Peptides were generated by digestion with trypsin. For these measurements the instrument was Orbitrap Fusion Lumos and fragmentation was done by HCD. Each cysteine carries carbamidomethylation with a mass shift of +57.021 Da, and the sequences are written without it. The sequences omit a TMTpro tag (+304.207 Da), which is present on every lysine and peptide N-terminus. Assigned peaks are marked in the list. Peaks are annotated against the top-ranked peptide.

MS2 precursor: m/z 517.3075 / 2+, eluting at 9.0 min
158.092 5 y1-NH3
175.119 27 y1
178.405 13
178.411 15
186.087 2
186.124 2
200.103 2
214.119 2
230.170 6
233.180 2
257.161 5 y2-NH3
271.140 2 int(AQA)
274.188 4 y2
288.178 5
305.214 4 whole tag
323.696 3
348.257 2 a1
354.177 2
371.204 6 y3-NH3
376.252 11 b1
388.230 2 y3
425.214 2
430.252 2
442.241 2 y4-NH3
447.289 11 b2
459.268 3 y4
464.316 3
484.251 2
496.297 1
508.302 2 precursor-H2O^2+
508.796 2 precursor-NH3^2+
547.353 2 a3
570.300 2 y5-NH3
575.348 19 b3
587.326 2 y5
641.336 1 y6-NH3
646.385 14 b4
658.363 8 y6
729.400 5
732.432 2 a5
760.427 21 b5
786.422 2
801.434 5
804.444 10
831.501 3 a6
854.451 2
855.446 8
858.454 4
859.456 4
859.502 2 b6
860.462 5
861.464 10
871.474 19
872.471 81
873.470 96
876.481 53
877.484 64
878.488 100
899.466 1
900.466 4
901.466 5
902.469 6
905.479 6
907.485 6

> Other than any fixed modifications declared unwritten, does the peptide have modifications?
The answer is no.

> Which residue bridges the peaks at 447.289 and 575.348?
The spacing of 128.059 matches glutamine (Q), whose residue mass is 128.059.

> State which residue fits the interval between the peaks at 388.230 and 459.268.
Gap: 71.038 | Match: alanine (A) | Residue mass: 71.037

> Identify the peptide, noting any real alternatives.
AAQANVR, 0.99

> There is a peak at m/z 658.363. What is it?
m/z: 658.363 | Ion: y6 | Description: the last 6 residues (AQANVR), charge 1+

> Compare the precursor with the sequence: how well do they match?
The m/z calculates to 517.3073, so the error is +0.4 ppm.

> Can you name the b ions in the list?
b1, b2, b3, b4, b5 and b6.

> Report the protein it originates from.
PDZ and LIM domain protein 5 (PDLIM5, Q96HC4), residues 39 to 45.